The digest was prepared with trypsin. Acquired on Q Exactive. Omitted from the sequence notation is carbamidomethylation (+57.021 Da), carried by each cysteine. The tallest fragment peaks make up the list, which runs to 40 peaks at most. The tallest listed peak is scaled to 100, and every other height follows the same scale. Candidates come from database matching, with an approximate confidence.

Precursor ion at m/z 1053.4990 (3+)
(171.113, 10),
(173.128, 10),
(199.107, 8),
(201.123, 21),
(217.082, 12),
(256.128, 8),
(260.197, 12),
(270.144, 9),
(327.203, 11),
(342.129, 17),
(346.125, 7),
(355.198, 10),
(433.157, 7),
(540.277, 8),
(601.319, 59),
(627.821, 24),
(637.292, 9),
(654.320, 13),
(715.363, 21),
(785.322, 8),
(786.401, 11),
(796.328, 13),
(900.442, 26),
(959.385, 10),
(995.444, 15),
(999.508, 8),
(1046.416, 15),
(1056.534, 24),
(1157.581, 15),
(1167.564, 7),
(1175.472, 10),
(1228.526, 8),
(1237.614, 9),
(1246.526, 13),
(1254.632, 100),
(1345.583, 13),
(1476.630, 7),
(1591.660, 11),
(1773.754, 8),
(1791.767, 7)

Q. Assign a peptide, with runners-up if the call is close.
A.
#1 LSSEESSSGSSHAVMDISLPTGVNANPEDLK | near certain

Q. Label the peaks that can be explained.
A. 171.11 = internal-AV; 173.13 = a2; 199.11 = internal-PT; 201.12 = b2; 217.08 = internal-SE; 256.13 = internal-PTG; 260.20 = y2; 270.14 = b3-18; 342.13 = internal-PED; 346.13 = internal-SEE; 355.20 = internal-PTGV; 433.16 = internal-SSEE; 540.28 = internal-PTGVNA; 601.32 = y5; 627.82 = y12(2+); 715.36 = y6; 786.40 = y7; 796.33 = b16(2+); 900.44 = y8; 999.51 = y9; 1056.53 = y10; 1157.58 = y11; 1167.56 = y23-18(2+); 1175.47 = b12; 1237.61 = y12-17; 1246.53 = b13; 1254.63 = y12; 1345.58 = b14; 1476.63 = b15; 1591.66 = b16; 1773.75 = b18-18; 1791.77 = b18

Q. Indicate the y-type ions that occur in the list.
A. y2, y5, y6, y7, y8, y9, y10, y11 and y12.

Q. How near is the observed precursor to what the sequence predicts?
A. Using the theoretical m/z of 1053.4980, one obtains an error of +1.0 ppm.

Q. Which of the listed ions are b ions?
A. b2, b12, b13, b14, b15, b16 and b18.

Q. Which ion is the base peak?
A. mz=1254.632; ion=y12; description=the last 12 residues (PTGVNANPEDLK), charge 1+